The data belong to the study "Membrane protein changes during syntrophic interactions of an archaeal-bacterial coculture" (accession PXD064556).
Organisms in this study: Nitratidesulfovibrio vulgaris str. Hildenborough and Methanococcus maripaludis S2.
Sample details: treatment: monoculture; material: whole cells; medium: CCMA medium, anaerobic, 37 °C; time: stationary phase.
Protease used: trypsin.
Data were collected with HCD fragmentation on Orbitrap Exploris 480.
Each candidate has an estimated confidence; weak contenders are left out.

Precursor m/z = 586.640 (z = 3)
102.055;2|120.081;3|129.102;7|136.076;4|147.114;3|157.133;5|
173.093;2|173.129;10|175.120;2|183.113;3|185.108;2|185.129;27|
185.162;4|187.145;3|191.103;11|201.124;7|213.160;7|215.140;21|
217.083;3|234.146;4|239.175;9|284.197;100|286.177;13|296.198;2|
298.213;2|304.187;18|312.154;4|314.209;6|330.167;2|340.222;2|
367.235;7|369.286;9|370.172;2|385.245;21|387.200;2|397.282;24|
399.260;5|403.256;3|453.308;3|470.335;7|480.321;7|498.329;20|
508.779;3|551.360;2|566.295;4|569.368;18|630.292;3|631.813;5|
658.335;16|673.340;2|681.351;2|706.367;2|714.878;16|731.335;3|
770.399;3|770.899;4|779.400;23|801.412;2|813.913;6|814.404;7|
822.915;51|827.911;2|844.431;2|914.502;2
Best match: ISEISLRDLTNEH[Oxidation]SK
Estimated probability: 90%
Modifications: oxidation on H13
Elemental formula: C73H124N22O28
Calculated mass: 1756.8955 Da
Share of listed intensity explained: 33%
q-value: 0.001
From protein: Small ribosomal subunit protein eS1 (rps3ae, Q6LZG0)
Species: Methanococcus maripaludis
Neutral mass: 1756.898 Da
Residues the ladder does not order: S5-D8, N11-E12
Interpreted peaks:
822.92: y14++
779.40: y13++
714.88: y12++
658.34: y11++
173.13: a2
201.12: b2
129.10: y1-H2O
814.40: y14-NH3++
813.91: y14-H2O++
314.21: int ISL
312.15: b3-H2O
770.90: y13-H2O++ isotope
234.15: y2
770.40: y13-H2O++
183.11: b2-H2O
147.11: y1
630.29: y5
731.34: y6
296.20: int ISL-H2O
102.06: E immonium
370.17: y3-NH3
387.20: y3
914.50: b8
706.37: y12-NH3++
330.17: b3